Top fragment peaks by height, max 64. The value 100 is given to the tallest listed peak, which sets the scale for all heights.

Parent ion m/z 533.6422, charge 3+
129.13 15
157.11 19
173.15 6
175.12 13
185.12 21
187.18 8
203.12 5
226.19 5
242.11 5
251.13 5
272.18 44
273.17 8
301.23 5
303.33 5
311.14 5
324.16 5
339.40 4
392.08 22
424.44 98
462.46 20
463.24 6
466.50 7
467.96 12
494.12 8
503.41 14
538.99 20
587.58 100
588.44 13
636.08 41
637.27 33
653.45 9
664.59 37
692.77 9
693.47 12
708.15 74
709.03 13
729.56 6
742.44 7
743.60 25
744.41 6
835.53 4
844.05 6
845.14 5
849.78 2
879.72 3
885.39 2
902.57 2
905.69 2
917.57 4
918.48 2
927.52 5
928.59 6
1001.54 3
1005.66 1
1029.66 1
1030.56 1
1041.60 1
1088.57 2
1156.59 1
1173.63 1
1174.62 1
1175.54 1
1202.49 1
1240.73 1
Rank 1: LASGPPAAPAQPRPLR (0.99)
Modifications: none | Theoretical neutral mass: 1597.9053 Da | Backbone bonds with an ion: 9 of 15 | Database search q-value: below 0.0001 | Protein match: Rho guanine nucleotide exchange factor 17 (Arhgef17, Q80U35) | Position in protein: 61-76 | Taxon: Mus musculus | Precursor neutral mass: 1597.905 Da | Order taken from the database: P9-L15
Assigned peaks:
129.13 15 unknown
157.11 19 a2 or y1-H2O
173.15 6 unknown
175.12 13 y1
185.12 21 b2
187.18 8 unknown
203.12 5 unknown
226.19 5 unknown
242.11 5 unknown
251.13 5 unknown
272.18 44 b3
273.17 8 unknown
301.23 5 a4
303.33 5 unknown
311.14 5 b4-H2O
324.16 5 b8-H2O^2+
339.40 4 unknown
392.08 22 y11^3+
424.44 98 y12^3+
462.46 20 unknown
463.24 6 unknown
466.50 7 unknown
467.96 12 y8^2+
494.12 8 unknown
503.41 14 y9^2+
538.99 20 y10^2+
587.58 100 y11^2+
588.44 13 unknown
636.08 41 y12^2+
637.27 33 unknown
653.45 9 unknown
664.59 37 y13^2+
692.77 9 unknown
693.47 12 unknown
708.15 74 y14^2+
709.03 13 unknown
729.56 6 unknown
742.44 7 unknown
743.60 25 y15^2+
744.41 6 unknown
835.53 4 unknown
844.05 6 unknown
845.14 5 unknown
849.78 2 unknown
879.72 3 unknown
885.39 2 unknown
902.57 2 unknown
905.69 2 unknown
917.57 4 y8-NH3
918.48 2 y8-NH3 13C
927.52 5 unknown
928.59 6 unknown
1001.54 3 unknown
1005.66 1 y9
1029.66 1 unknown
1030.56 1 unknown
1041.60 1 unknown
1088.57 2 unknown
1156.59 1 unknown
1173.63 1 y11
1174.62 1 unknown
1175.54 1 unknown
1202.49 1 unknown
1240.73 1 unknown

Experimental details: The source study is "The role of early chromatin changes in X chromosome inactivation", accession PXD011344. The analysed material came from Mus musculus. Experimental condition: strain: TX1072 female embryonic stem cell line or derived clone; material: embryonic stem cell nuclear extract; extract: anti-FLAG immunoprecipitation, on-bead digest. The peptides result from digestion with trypsin. Spectra were recorded on Orbitrap Fusion using HCD fragmentation. Fragment masses are of low resolution, good to about 0.5 m/z.